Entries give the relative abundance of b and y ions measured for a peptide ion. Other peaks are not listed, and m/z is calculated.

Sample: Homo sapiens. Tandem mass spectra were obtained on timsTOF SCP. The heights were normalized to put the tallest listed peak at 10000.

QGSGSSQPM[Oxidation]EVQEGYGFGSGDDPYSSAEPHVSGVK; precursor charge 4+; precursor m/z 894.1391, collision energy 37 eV
1357.6747 = 1455 "y(13)"
1171.5140 = 3516 "y(23)++"
1106.9927 = 4607 "y(22)++"
1104.4626 = 2788 "b(11)"
1097.5586 = 4363 "y(11)"
1005.3942 = 1515 "b(10)"
996.9503 = 4727 "y(20)++"
923.4945 = 3274 "y(9)"
894.9054 = 4424 "y(18)++"
852.4574 = 1455 "y(8)"
822.8787 = 2849 "y(16)++"
736.8544 = 3577 "y(14)++"
729.3162 = 5698 "b(8)"
723.4148 = 4910 "y(7)"
679.3409 = 4727 "y(13)++"
632.2634 = 5576 "b(7)"
626.3621 = 7153 "y(6)"
504.2049 = 3455 "b(6)"
489.3031 = 7153 "y(5)"
426.7323 = 10000 "y(8)++"
417.1729 = 7998 "b(5)"
390.2347 = 5576 "y(4)"

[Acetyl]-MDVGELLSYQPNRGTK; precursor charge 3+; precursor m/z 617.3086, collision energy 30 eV
1163.6167 = 4666 "y(10)"
1050.5327 = 4148 "y(9)"
838.9338 = 10000 "y(15)++"
731.8860 = 3630 "y(13)++"
672.3787 = 6890 "y(6)"
582.3120 = 8887 "y(10)++"
289.0853 = 7261 "b(2)"

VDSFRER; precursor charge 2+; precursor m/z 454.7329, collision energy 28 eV
809.3900 = 2983 "y(6)"
734.3468 = 7661 "b(6)"
694.3631 = 5244 "y(5)"
607.3311 = 4194 "y(4)"
605.3042 = 7017 "b(5)"
460.2627 = 9839 "y(3)"
304.1616 = 10000 "y(2)"

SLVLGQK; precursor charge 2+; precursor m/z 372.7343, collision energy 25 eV
657.4294 = 5469 "y(6)"
544.3453 = 5352 "y(5)"
445.2769 = 10000 "y(4)"
332.1928 = 5649 "y(3)"
300.1918 = 4941 "b(3)"
275.1714 = 3823 "y(2)"

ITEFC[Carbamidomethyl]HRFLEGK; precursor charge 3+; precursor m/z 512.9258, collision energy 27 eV
1046.5200 = 3999 "y(8)"
749.4304 = 5801 "y(6)"
712.3430 = 8599 "y(11)++"
661.8192 = 7065 "y(10)++"
597.2979 = 6602 "y(9)++"
593.3293 = 2800 "y(5)"
546.2582 = 3733 "b(8)++"
523.7637 = 10000 "y(8)++"
443.7483 = 7534 "y(7)++"
333.1768 = 7598 "y(3)"

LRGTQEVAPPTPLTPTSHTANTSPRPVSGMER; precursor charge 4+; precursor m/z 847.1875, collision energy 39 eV
1179.6061 = 3513 "b(23)++"
1013.4922 = 10000 "y(19)++"
962.9683 = 8042 "y(18)++"
863.9181 = 1824 "y(16)++"
855.4683 = 3311 "b(8)"
784.4312 = 4189 "b(7)"
685.3628 = 2703 "b(6)"
665.8303 = 4121 "y(12)++"
428.2616 = 6826 "b(4)"

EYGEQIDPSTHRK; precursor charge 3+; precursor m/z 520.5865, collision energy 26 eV
953.5163 = 1302 "y(8)"
840.4323 = 2318 "y(7)"
725.4053 = 3230 "y(6)"
715.8548 = 2864 "y(12)++"
634.3231 = 10000 "y(11)++"
628.3525 = 1615 "y(5)"
607.2358 = 2683 "b(5)"
605.8124 = 1849 "y(10)++"
541.3205 = 1250 "y(4)"
541.2911 = 5649 "y(9)++"
479.1772 = 1875 "b(4)"
477.2618 = 2369 "y(8)++"
440.2728 = 3281 "y(3)"
420.7198 = 2344 "y(7)++"
363.2063 = 2996 "y(6)++"
350.1347 = 1771 "b(3)"
303.2139 = 2683 "y(2)"
293.1132 = 2708 "b(2)"
271.1639 = 3203 "y(4)++"

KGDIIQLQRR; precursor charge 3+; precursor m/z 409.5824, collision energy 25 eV
813.5054 = 1411 "y(6)"
700.4213 = 876 "y(5)"
572.3627 = 832 "y(4)"
549.8226 = 10000 "y(9)++"
527.3188 = 2065 "b(5)"
521.3118 = 1753 "y(8)++"
463.7983 = 4829 "y(7)++"
459.2787 = 951 "y(3)"
414.2347 = 743 "b(4)"
407.2563 = 2273 "y(6)++"
331.2201 = 906 "y(2)"
301.1506 = 1367 "b(3)"

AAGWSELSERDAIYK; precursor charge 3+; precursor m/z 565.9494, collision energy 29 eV
1223.6266 = 3850 "y(10)"
777.3834 = 7222 "y(13)++"
748.8726 = 3689 "y(12)++"
655.8329 = 10000 "y(11)++"
602.2569 = 3101 "b(6)"
547.7957 = 5024 "y(9)++"
491.2536 = 5078 "y(8)++"
386.1823 = 588 "b(4)"
310.1761 = 8608 "y(2)"

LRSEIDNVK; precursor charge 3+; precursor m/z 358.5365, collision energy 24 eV
804.4098 = 3469 "y(7)"
714.3781 = 4531 "b(6)"
599.3511 = 3633 "b(5)"
588.3351 = 3306 "y(5)"
486.2671 = 3428 "b(4)"
475.2511 = 10000 "y(4)"
360.2242 = 4653 "y(3)"
357.2245 = 4775 "b(3)"
270.1924 = 3428 "b(2)"
246.1812 = 4897 "y(2)"